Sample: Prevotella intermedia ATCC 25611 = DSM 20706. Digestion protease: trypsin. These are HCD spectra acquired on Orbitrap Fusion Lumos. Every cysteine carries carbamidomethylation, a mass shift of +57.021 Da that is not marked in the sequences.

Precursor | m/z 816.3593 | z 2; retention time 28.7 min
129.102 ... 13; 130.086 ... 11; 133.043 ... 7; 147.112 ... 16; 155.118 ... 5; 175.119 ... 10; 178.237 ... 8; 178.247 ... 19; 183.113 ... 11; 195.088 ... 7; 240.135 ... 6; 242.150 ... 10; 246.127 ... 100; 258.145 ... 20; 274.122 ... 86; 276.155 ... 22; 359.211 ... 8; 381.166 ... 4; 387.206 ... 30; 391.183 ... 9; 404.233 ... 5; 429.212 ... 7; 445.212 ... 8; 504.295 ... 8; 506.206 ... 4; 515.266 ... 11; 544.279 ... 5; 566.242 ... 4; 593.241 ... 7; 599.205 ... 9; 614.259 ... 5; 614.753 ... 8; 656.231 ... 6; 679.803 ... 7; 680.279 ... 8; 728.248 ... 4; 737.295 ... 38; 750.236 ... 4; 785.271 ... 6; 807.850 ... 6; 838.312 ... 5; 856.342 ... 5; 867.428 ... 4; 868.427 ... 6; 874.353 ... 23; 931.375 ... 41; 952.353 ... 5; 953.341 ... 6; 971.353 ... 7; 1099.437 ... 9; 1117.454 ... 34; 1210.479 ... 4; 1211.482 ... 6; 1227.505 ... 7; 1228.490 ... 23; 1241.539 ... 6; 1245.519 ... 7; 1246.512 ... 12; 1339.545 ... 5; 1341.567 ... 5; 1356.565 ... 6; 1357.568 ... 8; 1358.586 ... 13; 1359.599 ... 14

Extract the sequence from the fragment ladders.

The precursor appears at m/z 816.3593 with charge 2+; its neutral mass is 1630.704 Da.

The y series is read from the C-terminus and starts from water plus a proton (19.018):
y1 147.112: +128.094 = K
y2 276.155: +129.043 = E
y3 391.183: +115.028 = D
y4 506.206: +115.023 = D
y5 593.241: +87.035 = S
y6 680.279: +87.038 = S
y7 737.295: +57.016 = G
y8 874.353: +137.058 = H
y9 931.375: +57.022 = G
y10 1117.454: +186.079 = W
y11 1245.519: +128.065 = Q
y12 1358.586: +113.067 = L/I
Interval from the last y ion to the full peptide (MH+): 273.13 = a gap, perhaps C(+57.02) + L/I, or S + W

Take a proton (1.007) as the start and read the b series from the N-terminus:
b2 274.122: +273.115 = a gap, perhaps C(+57.02) + L/I, or S + W
b3 387.206: +113.084 = L/I
b4 515.266: +128.060 = Q
b? 1241.539: +726.273 = an open gap
b? 1356.565: +115.026 = D
From the final b ion to the full peptide (MH+, water subtracted): 257.14 = a gap, perhaps A + W, or E + K, or R + T

That gives [273.115 Da]LQWGHGSSDDEK; these steps do not settle the rest. Leu and Ile weigh the same, so both are written L.

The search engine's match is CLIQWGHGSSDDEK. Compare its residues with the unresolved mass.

Gap 273.115 -> C(cam)L (273.115)
Total: 1630.705 Da calculated, 1630.704 Da from the precursor.

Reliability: 99%
What each peak is: 147.112 = y1+ | 276.155 = y2+ | 391.183 = y3+ | 506.206 = y4+ | 593.241 = y5+ | 680.279 = y6+ | 737.295 = y7+ | 874.353 = y8+ | 931.375 = y9+ | 1117.454 = y10+ | 1245.519 = y11+ | 1358.586 = y12+ | 679.803 = y12++ | 274.122 = b2+ | 387.206 = b3+ | 515.266 = b4+ | 1241.539 = b11+ | 1356.565 = b12+ | 129.102 = y1-H2O+ | 130.086 = y1-NH3+ | 258.145 = y2-H2O+ | 856.342 = y8-H2O+ | 1099.437 = y10-H2O+ | 1227.505 = y11-H2O+ | 1228.490 = y11-NH3+ | 614.259 = y11-H2O++ | 614.753 = y11-NH3++ | 1341.567 = y12-NH3+ | 1339.545 = b12-NH3+ | 133.043 = a1+ | 246.127 = a2+ | 359.211 = a3+ | 807.850 = prec-NH3++ | 195.088 = internal-GH | 242.150 = internal-IQ | 381.166 = internal-WGH | 1357.568 = b12+ 13C | 1359.599 = y12+ 13C